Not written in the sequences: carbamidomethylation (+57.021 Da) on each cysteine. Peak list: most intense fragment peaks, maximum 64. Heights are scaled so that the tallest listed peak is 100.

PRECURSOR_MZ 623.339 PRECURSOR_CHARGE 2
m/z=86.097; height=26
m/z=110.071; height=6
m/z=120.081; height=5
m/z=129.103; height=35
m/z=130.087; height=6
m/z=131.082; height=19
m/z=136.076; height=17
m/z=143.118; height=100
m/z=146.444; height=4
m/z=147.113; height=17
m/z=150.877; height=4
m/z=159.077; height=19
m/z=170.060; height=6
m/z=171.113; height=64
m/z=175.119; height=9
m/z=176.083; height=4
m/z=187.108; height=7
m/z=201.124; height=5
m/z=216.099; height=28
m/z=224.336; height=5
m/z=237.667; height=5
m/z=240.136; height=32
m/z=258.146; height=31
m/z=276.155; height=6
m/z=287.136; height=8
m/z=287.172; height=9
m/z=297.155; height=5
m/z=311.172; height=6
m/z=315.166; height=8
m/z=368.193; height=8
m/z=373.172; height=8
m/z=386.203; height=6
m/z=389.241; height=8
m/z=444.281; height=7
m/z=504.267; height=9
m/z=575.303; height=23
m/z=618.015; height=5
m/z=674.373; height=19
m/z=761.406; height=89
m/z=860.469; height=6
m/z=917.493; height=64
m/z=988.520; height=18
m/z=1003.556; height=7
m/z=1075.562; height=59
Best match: AVSAGVSVADIEK
Posterior probability: 0.99
Modifications: none; Calculated mass: 1244.6612 Da; Explained intensity: 87%; From protein: Histidine biosynthesis trifunctional protein (BJF96_g810, A0A2J8CGL9); Protein positions: 348-360; Organism: Verticillium dahliae; Observed mass: 1244.663 Da; Order not fixed by the main ion series: A1-V2
Assigned peaks:
147.113 → y1
276.155 → y2
389.241 → y3
504.267 → y4
575.303 → y5
674.373 → y6
761.406 → y7
860.469 → y8
917.493 → y9
988.520 → y10
1075.562 → y11
171.113 → b2
258.146 → b3
386.203 → b5
129.103 → y1-H2O
130.087 → y1-NH3
240.136 → b3-H2O
311.172 → b4-H2O
368.193 → b5-H2O
143.118 → a2
131.082 → int SA-CO
159.077 → int SA
187.108 → int VS
216.099 → int SAG
315.166 → int VSAG
373.172 → int SVAD
86.097 → imm L/I

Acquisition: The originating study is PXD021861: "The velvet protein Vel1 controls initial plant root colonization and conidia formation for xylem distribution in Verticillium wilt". The sample originates from Verticillium dahliae JR2. Sample details: strain: JR2; material: mycelium; medium: potato dextrose medium; time: 72 h growth; extract: GFP-Trap affinity pull-down. Protease used: trypsin. Instrument = Q Exactive HF. The software merged each recognised isotope cluster into one peak at charge 1.